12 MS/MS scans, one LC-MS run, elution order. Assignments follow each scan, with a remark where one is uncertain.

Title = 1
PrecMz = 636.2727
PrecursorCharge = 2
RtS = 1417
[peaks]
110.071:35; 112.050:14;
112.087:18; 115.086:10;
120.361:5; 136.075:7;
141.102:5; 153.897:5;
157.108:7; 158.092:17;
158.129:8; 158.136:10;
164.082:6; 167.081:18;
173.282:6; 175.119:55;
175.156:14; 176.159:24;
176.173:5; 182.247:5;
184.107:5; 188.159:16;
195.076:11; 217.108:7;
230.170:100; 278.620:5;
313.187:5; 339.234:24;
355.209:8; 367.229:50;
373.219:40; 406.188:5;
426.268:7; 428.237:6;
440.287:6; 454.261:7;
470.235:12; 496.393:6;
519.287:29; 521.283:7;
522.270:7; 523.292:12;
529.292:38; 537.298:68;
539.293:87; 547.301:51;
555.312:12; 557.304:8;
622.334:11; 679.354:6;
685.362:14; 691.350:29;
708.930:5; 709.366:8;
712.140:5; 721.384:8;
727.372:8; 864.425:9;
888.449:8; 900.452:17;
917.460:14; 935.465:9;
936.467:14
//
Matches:
1. [+229.1629]-HST[+79.9663]PS[+79.9663]PTR, 90%
2. [+229.1629]-HST[+79.9663]PSPT[+79.9663]R, 5%
These differ only in where the modification sits.
Chemical formula: C44[13C]4H81N14[15N]O21P2; Precursor error: -0.2 ppm
Ion assignments under the best match: cleaved tag at 230.170 | y5-H3PO4 at 539.293 | b3-H3PO4 at 537.298 | y1 at 175.119 | b1 at 367.229 | y3 at 373.219 | imm. H at 110.071 | a1 at 339.234 | imm. R-NH3 at 112.087 | y1-NH3 at 158.092 | y3-H2O at 355.209 | y1-H2O at 157.108 | b2 at 454.261 | a2 at 426.268

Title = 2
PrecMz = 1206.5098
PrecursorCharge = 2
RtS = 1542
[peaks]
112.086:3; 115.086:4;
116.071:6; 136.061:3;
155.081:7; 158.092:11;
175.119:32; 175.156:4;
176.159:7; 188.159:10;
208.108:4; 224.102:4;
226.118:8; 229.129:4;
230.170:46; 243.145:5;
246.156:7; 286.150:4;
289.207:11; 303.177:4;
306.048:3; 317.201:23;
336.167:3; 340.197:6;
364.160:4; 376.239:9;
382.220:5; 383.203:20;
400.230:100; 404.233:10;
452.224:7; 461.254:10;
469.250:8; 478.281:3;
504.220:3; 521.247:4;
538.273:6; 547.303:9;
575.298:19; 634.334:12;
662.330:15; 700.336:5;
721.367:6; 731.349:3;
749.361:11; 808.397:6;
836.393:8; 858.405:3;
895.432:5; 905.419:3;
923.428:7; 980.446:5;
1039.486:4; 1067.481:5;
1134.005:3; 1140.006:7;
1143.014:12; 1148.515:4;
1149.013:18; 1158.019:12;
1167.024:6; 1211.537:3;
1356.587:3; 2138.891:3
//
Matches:
1. [+229.1629]-SSGNSSSSGSGSGSTSAGSSS[+79.9663]PGAR, 95%
Chemical formula: C84[13C]4H148N30[15N]O46P; Precursor error: +0.6 ppm
Ion assignments: y4 at 400.230 | cleaved tag at 230.170 | y1 at 175.119 | b1 at 317.201 | y4-NH3 at 383.203 | b4 at 575.298 | b5 at 662.330 | a5 at 634.334 | y1-NH3 at 158.092 | b6 at 749.361 | a1 at 289.207 | b2 at 404.233 | b3 at 461.254 | a4 at 547.303 | a2 at 376.239 | b7 at 836.393 | y5-H3PO4 at 469.250 | internal-PGA at 226.118 | y2 at 246.156 | b8 at 923.428 | internal-PG at 155.081 | a7 at 808.397 | a6 at 721.367 | b9 at 980.446 | y8-H3PO4 at 700.336 | y4-H2O at 382.220 | b10 at 1067.481 | a8 at 895.432 | y3 at 303.177 | y2-NH3 at 229.129 | y3-NH3 at 286.150 | a10 at 1039.486 | b8-H2O at 905.419 | b12 at 1211.537 | b6-H2O at 731.349 | imm. R-NH3 at 112.086 | y10-H3PO4 at 858.405

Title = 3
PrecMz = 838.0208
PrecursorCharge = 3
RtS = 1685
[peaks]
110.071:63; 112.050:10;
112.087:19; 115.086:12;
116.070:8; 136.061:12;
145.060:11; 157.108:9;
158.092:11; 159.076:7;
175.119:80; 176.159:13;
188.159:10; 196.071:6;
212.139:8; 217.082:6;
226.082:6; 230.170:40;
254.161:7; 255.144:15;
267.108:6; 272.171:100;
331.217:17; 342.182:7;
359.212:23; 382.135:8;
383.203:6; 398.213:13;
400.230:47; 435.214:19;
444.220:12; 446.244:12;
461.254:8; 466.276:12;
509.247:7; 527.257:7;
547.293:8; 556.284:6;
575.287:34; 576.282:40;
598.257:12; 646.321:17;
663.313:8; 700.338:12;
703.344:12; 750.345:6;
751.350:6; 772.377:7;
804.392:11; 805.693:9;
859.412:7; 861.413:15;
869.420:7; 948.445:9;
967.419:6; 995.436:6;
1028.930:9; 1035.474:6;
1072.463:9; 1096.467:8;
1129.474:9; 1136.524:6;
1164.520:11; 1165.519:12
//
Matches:
1. [+229.1629]-ESEAGTGSSEHEDGEREGS[+79.9663]PR, 99%
Chemical formula: C92[13C]4H152N30[15N]O46P; Precursor error: +2.2 ppm
Ion assignments: y2 at 272.171 | y1 at 175.119 | imm. H at 110.071 | cleaved tag at 230.170 | b3 at 575.287 | b1 at 359.212 | imm. R-NH3 at 112.087 | y8-H3PO4^2 at 435.214 | a1 at 331.217 | b4 at 646.321 | b7 at 861.413 | y2-NH3 at 255.144 | y4-H3PO4 at 398.213 | b5 at 703.344 | b2 at 446.244 | b10 M+1 at 1165.519 | y1-NH3 at 158.092 | b6 at 804.392 | internal-GS at 145.060 | b10 at 1164.520 | b8 at 948.445 | b18-NH3^2 at 1028.930 | y1-H2O at 157.108 | internal-HED at 382.135 | a3 at 547.293 | y5-H3PO4 at 527.257 | y2-H2O at 254.161 | internal-GT at 159.076 | y8-H3PO4 at 869.420 | y6-H3PO4^2 at 342.182 | a10 at 1136.524 | internal-EH at 267.108 | internal-SE at 217.082 | b9 at 1035.474

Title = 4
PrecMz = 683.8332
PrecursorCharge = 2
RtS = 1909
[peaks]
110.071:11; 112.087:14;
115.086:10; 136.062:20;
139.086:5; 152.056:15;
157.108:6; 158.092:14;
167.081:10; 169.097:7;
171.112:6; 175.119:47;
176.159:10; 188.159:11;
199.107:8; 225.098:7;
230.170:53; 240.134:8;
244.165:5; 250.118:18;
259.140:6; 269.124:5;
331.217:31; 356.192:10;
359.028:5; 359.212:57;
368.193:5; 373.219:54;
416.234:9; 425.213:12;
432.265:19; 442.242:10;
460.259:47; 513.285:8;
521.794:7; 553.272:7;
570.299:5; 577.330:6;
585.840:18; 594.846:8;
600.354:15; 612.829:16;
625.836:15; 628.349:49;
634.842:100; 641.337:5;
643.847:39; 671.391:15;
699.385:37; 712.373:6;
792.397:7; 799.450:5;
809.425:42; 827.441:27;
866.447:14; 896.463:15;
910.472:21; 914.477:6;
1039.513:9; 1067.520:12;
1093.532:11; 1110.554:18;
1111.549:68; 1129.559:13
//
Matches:
1. [+229.1629]-ETPAAQS[+79.9663]PTR, 99%
Chemical formula: C51[13C]4H93N15[15N]O22P; Precursor error: +1.9 ppm
Ion assignments: parent-H3PO4^2 at 634.842 | b1 at 359.212 | y3 at 373.219 | cleaved tag at 230.170 | b4 at 628.349 | y1 at 175.119 | b2 at 460.259 | b5 at 699.385 | a1 at 331.217 | b6 at 827.441 | y9-H3PO4 at 910.472 | a2 at 432.265 | b7-H3PO4 at 896.463 | a5 at 671.391 | a4 at 600.354 | y1-NH3 at 158.092 | imm. R-NH3 at 112.087 | y3-NH3 at 356.192 | internal-TP at 199.107 | internal-PAA at 240.134 | internal-PA at 169.097 | y2-NH3 at 259.140 | y7-H3PO4 at 712.373 | internal-TP-CO at 171.112 | y1-H2O at 157.108 | internal-PAAQ at 368.193 | a6 at 799.450 | y5-H3PO4 at 570.299 | y6-H3PO4 at 641.337

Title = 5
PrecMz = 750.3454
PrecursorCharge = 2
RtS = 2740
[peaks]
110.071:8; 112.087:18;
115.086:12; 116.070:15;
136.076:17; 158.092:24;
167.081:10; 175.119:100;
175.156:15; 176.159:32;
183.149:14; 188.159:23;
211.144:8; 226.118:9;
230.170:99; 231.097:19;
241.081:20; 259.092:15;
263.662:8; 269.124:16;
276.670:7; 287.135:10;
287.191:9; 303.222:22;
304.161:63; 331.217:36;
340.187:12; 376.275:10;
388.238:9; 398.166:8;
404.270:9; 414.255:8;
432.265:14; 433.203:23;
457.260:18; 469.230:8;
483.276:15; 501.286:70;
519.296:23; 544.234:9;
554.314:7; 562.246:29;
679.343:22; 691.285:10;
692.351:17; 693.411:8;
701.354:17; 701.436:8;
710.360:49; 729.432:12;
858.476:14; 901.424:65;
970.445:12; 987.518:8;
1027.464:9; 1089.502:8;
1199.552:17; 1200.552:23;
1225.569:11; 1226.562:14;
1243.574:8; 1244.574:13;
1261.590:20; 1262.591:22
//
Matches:
1. [+229.1629]-TTS[+79.9663]PLEEEER, 99%
Chemical formula: C56[13C]4H100N14[15N]O27P; Precursor error: +0.5 ppm
Ion assignments: y1 at 175.119 | cleaved tag at 230.170 | b3-H3PO4 at 501.286 | y7 at 901.424 | y2 at 304.161 | b1 at 331.217 | y4 at 562.246 | y1-NH3 at 158.092 | y3 at 433.203 | a1 at 303.222 | internal-EE-H2O at 241.081 | internal-EE-CO at 231.097 | imm. R-NH3 at 112.087 | parent-H3PO4^2 at 701.354 | internal-EE at 259.092 | internal-PL-CO at 183.149 | b2 at 432.265 | internal-PLE at 340.187 | y8-H3PO4 at 970.445 | y5 at 691.285 | y2-NH3 at 287.135 | y4-H2O at 544.234 | a2 at 404.270 | internal-PL at 211.144 | internal-PLEE at 469.230 | b2-H2O at 414.255

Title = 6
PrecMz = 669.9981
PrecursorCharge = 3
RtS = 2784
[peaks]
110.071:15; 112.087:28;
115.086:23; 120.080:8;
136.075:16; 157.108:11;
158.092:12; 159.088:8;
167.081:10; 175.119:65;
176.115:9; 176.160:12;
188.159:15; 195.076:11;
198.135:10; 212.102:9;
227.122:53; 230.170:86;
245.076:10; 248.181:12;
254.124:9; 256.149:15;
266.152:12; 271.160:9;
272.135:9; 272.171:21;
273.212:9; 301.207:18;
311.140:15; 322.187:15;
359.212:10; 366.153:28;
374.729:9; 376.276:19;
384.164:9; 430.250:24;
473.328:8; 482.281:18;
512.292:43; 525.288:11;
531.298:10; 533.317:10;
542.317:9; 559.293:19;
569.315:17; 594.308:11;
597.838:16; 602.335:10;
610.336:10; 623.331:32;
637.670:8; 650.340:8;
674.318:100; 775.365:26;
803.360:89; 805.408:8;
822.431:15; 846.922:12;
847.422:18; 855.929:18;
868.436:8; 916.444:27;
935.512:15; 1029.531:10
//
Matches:
1. [+229.1629]-AEEDEILNRS[+79.9663]PRNR, 99%
Chemical formula: C76[13C]4H136N26[15N]O31P; Precursor error: -0.6 ppm
Ion assignments: b4 at 674.318 | b5 at 803.360 | cleaved tag at 230.170 | y1 at 175.119 | imm. R-NH3 at 112.087 | b6 at 916.444 | a5 at 775.365 | b2 at 430.250 | b3 at 559.293 | b1 at 301.207 | y1-NH3 at 158.092 | y9-H2O^2 at 594.308 | y4-NH3 at 525.288 | y1-H2O at 157.108 | b7 at 1029.531 | a3 at 531.298 | a1 at 273.212 | y4 at 542.317 | y2-NH3 at 272.135 | b9^2 at 650.340 | y13-H3PO4^2 at 805.408

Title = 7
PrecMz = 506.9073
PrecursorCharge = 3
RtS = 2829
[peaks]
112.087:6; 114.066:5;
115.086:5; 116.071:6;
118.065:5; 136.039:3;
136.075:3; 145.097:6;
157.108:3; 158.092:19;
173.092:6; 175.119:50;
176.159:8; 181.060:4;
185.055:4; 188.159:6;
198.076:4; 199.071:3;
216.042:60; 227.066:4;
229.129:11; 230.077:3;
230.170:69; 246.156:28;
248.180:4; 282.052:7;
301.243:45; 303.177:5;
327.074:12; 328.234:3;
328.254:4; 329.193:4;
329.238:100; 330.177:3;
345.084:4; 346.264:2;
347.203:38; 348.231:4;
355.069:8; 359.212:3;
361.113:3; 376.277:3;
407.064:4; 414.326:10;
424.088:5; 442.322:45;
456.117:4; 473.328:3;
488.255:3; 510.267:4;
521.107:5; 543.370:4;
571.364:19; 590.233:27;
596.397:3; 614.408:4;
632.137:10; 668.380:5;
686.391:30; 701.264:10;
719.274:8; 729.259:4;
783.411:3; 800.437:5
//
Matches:
1. [+229.1629]-VIEDNEY[+79.9663]TAR, 98%
Chemical formula: C59[13C]4H101N15[15N]O25P; Precursor error: +2.3 ppm
Ion assignments: b1 at 329.238 | cleaved tag at 230.170 | imm. Y(ph) at 216.042 | y1 at 175.119 | a1 at 301.243 | b2 at 442.322 | y3 at 347.203 | b4 at 686.391 | y2 at 246.156 | y4 at 590.233 | b3 at 571.364 | y1-NH3 at 158.092 | internal-Y[+79.9663]T-H2O at 327.074 | y2-NH3 at 229.129 | a2 at 414.326 | y5-H2O at 701.264 | y5 at 719.274 | imm. R-NH3 at 112.087 | internal-TA-CO at 145.097 | internal-TA at 173.092 | b4-H2O at 668.380 | b5 at 800.437 | a3 at 543.370 | y3-H2O at 329.193 | internal-Y[+79.9663]T at 345.084 | b5-NH3 at 783.411 | y1-H2O at 157.108 | y3-NH3 at 330.177 | imm. Y at 136.075 | internal-DN at 230.077

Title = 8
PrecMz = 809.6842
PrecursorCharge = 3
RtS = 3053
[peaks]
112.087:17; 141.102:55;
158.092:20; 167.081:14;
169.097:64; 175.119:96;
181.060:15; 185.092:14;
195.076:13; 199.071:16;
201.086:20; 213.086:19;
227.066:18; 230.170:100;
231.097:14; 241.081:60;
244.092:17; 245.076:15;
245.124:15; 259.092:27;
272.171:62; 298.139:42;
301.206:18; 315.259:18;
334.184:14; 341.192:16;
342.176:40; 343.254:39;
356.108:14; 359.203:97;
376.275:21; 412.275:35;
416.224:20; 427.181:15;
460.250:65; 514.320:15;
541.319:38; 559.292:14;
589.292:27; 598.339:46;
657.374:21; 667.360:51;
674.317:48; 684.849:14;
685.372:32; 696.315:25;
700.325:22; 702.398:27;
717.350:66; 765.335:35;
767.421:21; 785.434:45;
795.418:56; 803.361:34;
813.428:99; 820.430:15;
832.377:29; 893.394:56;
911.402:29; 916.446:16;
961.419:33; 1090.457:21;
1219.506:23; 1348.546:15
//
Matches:
1. [+229.1629]-LS[+79.9663]EGSQPAEEEEDQETPSR, 99%
Chemical formula: C92[13C]4H153N25[15N]O45P; Precursor error: -0.7 ppm
Ion assignments: cleaved tag at 230.170 | b6-H3PO4 at 813.428 | y3 at 359.203 | y1 at 175.119 | y6 at 717.350 | y4 at 460.250 | internal-PA at 169.097 | internal-EE-H2O at 241.081 | b6-H2O at 893.394 | internal-PA-CO at 141.102 | b4-H3PO4 at 598.339 | internal-PAE at 298.139 | y3-NH3 at 342.176 | b1 at 343.254 | b3-H3PO4 at 541.319 | b2-H3PO4 at 412.275 | b5-H2O at 765.335 | y8 at 961.419 | b5-H3PO4 at 685.372 | y7 at 832.377 | b6 at 911.402 | internal-EE at 259.092 | y5 at 589.292 | b4 at 696.315 | y10 at 1219.506 | y6-NH3 at 700.325 | y9 at 1090.457 | y1-NH3 at 158.092 | internal-AE at 201.086 | internal-ET-H2O at 213.086 | a1 at 315.259 | internal-ED-H2O at 227.066 | internal-DQ at 244.092 | imm. R-NH3 at 112.087 | y3-H2O at 341.192 | y11 at 1348.546 | internal-PAEE at 427.181 | internal-ED at 245.076 | y2-NH3 at 245.124 | internal-PS at 185.092 | internal-ET at 231.097 | internal-PS-H2O at 167.081

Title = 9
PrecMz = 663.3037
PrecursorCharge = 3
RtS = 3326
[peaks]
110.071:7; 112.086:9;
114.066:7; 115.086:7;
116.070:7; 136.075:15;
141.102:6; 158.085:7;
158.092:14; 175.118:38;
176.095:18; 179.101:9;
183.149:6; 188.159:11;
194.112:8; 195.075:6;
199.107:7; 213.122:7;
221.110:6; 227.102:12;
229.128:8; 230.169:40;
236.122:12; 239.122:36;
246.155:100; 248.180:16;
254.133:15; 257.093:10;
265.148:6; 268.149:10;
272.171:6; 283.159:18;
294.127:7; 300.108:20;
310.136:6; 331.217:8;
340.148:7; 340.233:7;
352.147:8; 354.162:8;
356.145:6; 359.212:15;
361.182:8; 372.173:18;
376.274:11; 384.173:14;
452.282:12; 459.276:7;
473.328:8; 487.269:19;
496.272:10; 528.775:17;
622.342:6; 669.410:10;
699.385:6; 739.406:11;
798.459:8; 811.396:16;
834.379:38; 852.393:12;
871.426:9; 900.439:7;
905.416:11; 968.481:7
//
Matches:
1. [+229.1629]-EQYS[+79.9663]DAPEEIRDAR, 99%
Chemical formula: C77[13C]4H128N22[15N]O33P; Precursor error: +0.3 ppm
Ion assignments: y2 at 246.155 | cleaved tag at 230.169 | y1 at 175.118 | b5-H3PO4 at 834.379 | b2 at 487.269 | internal-EEI at 372.173 | y9^2 at 528.775 | imm. Y at 136.075 | b1 at 359.212 | y1-NH3 at 158.092 | b6-H3PO4 at 905.416 | imm. R-NH3 at 112.086 | y7-NH3 at 871.426 | y2-NH3 at 229.128 | y3 at 361.182 | a1 at 331.217 | y8-NH3 at 968.481 | a2 at 459.276 | a3 at 622.342 | internal-PEE at 356.145

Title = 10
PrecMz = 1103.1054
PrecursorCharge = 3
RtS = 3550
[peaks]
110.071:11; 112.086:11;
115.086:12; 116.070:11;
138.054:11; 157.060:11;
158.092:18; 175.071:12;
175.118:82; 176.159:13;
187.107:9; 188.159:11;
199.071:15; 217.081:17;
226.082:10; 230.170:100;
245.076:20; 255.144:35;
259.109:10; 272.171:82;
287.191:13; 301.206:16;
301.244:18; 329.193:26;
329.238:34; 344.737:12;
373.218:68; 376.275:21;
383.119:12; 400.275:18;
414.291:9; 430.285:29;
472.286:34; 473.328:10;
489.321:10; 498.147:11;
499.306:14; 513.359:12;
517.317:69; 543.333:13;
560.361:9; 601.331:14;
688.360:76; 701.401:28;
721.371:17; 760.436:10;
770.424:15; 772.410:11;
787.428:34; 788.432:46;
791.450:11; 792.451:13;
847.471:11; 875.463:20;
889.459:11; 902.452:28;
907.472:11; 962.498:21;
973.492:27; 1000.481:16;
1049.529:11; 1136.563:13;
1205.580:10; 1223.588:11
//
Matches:
1. [+229.1629]-VTSPSSSSSSSSSDS[+79.9663]ES[+79.9663]DDEADVSEVTPR, 20%
2. [+229.1629]-VTSPSSSSSSSSS[+79.9663]DSES[+79.9663]DDEADVSEVTPR, 20%
3. [+229.1629]-VTSPSSSSSSSSS[+79.9663]DS[+79.9663]ESDDEADVSEVTPR, 15%
4. [+229.1629]-VTSPSSSSSSSS[+79.9663]S[+79.9663]DSESDDEADVSEVTPR, 10%
These differ only in where the modification sits.
Ion assignments under the best match: cleaved tag at 230.170 | y2 at 272.171 | y1 at 175.118 | y6 at 688.360 | b3 at 517.317 | y3 at 373.218 | b6 at 788.432 | y2-NH3 at 255.144 | y4 at 472.286 | b1 at 329.238 | y7 at 787.428 | b2 at 430.285 | y8 at 902.452 | b5 at 701.401 | y9 at 973.492 | b8 at 962.498 | internal-DE at 245.076 | b7 at 875.463 | a1 at 301.244 | y1-NH3 at 158.092 | internal-SE at 217.081 | b6-H2O at 770.424 | internal-SE-H2O at 199.071 | y5 at 601.331 | b3-H2O at 499.306 | b10 at 1136.563 | internal-SS at 175.071 | b9 at 1049.529 | imm. R-NH3 at 112.086 | internal-SS-H2O at 157.060 | a7 at 847.471 | b11 at 1223.588 | a6 at 760.436 | b11-H2O at 1205.580 | a3 at 489.321 | internal-VS at 187.107

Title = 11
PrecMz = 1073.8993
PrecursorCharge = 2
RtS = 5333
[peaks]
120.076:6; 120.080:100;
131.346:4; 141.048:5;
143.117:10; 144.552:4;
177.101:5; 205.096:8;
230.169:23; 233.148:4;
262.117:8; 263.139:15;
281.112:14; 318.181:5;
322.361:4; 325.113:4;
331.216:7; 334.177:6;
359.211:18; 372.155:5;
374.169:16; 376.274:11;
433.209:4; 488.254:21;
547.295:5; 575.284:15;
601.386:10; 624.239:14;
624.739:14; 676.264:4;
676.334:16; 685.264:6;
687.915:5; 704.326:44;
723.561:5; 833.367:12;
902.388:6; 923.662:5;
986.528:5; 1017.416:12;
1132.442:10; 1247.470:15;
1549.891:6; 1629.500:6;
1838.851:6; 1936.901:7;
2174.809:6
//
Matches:
1. [+229.1629]-EESEES[+79.9663]DDDM[+15.9949]GFGLFD, 99%
Chemical formula: C83[13C]4H125N17[15N]O41PS; Precursor error: +1.3 ppm
Ion assignments: imm. F at 120.080 | b4 at 704.326 | cleaved tag at 230.169 | b2 at 488.254 | b1 at 359.211 | a4 at 676.334 | b3 at 575.284 | b9-H3PO4 at 1247.470 | y2 at 281.112 | b7-H3PO4 at 1017.416 | b5 at 833.367 | b8-H3PO4 at 1132.442 | internal-GF at 205.096 | internal-GFG at 262.117 | a1 at 331.216 | b6-H3PO4 at 902.388 | internal-FGL at 318.181 | a3 at 547.295 | internal-GF-CO at 177.101 | y4-H2O at 433.209

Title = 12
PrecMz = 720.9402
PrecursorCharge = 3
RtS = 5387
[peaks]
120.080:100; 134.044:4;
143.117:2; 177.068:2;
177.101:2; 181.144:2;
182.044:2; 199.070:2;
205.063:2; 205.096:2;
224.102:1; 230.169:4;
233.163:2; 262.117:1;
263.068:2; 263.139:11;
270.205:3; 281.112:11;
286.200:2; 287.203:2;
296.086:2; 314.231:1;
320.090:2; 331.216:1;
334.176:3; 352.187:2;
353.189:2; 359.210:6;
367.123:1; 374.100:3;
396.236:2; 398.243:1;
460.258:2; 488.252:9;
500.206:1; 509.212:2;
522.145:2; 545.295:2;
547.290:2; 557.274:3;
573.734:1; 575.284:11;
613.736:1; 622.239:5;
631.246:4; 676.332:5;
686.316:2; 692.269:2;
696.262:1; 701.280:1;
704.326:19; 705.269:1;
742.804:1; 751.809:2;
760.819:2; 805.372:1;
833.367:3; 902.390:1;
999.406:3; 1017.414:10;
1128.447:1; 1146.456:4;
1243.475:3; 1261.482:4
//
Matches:
1. [+229.1629]-EESEES[+79.9663]DEDM[+15.9949]GFGLFD, 99%
Chemical formula: C84[13C]4H127N17[15N]O41PS; Precursor error: +0.9 ppm
Ion assignments: imm. F at 120.080 | b4 at 704.326 | y2 at 281.112 | b3 at 575.284 | b7-H3PO4 at 1017.414 | b2 at 488.252 | b1 at 359.210 | a4 at 676.332 | cleaved tag at 230.169 | b9-H3PO4 at 1261.482 | b8-H3PO4 at 1146.456 | y1 at 134.044 | b5 at 833.367 | b3-H2O at 557.274 | a2 at 460.258 | internal-GF at 205.096 | b4-H2O at 686.316 | a3 at 547.290 | internal-GF-CO at 177.101 | internal-M[+15.9949]G at 205.063 | internal-DM[+15.9949] at 263.068 | internal-M[+15.9949]G-CO at 177.068 | internal-DM[+15.9949]G at 320.090 | b6-H3PO4 at 902.390 | a5 at 805.372 | internal-GFG at 262.117 | a1 at 331.216

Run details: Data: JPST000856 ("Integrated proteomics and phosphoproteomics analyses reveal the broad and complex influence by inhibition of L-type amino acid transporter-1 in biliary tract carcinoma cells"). Organism of origin: Homo sapiens. Sample details: strain: KKU-100; material: biliary tract cancer cells; extract: IMAC phosphopeptide enrichment. Protease: trypsin. Mass spectrometer: Q Exactive.